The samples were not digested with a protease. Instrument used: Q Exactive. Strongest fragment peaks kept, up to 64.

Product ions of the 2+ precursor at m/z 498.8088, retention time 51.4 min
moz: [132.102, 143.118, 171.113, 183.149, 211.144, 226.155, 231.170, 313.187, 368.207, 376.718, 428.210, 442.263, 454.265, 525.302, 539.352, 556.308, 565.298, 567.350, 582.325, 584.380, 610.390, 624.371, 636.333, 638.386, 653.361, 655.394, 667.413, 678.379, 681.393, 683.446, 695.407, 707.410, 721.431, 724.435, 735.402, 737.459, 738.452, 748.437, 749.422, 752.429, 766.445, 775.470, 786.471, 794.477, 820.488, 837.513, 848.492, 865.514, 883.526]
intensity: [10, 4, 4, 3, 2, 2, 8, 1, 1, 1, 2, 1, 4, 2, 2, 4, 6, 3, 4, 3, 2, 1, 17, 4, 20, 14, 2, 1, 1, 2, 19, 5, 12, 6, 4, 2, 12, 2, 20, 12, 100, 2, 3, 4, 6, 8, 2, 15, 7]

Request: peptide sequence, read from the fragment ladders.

The neutral mass is 995.603 Da for the 2+ precursor at m/z 498.8088.

The y ions, taken from the C-terminus, build up from water plus a proton (19.018):
y1 132.102: +113.084 = L/I
y2 231.170: +99.068 = V
y? 786.471: +555.301 = a gap that this step does not resolve
y? 883.526: +97.055 = P
Difference between MH+ and the last y ion: 113.08 = L/I

b series | from N-terminus | start H+ (1.007):
b2 211.144: +210.137 = a gap that could be L/I + P
b4 454.265: +243.121 = a gap that could be D + K, or R + S
b5 567.350: +113.085 = L/I
b6 695.407: +128.057 = Q
b7 766.445: +71.038 = A
b8 865.514: +99.069 = V
The last b ion falls 113.09 short of MH+ minus water, which corresponds to L/I

Partial sequence: LP(243.121 Da)LQAVL. Each L may be isoleucine.

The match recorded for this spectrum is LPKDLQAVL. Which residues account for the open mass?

243.121: KD, 243.122 by calculation
The whole peptide comes to 995.602 Da, against 995.603 measured.

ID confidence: near certain, 99%
Annotation:
132.102,y1
143.118,internal AV-CO
171.113,internal AV
183.149,a2
211.144,b2
226.155,internal PK
231.170,y2
313.187,internal LQA
428.210,internal DLQA
442.263,y8²⁺
454.265,b4
539.352,a5
567.350,b5
582.325,internal PKDLQ
653.361,internal PKDLQA
667.413,a6
678.379,b6-NH3
695.407,b6
738.452,a7
748.437,b7-H2O
749.422,b7-NH3
766.445,b7
786.471,y7
837.513,a8
848.492,b8-NH3
865.514,b8
883.526,y8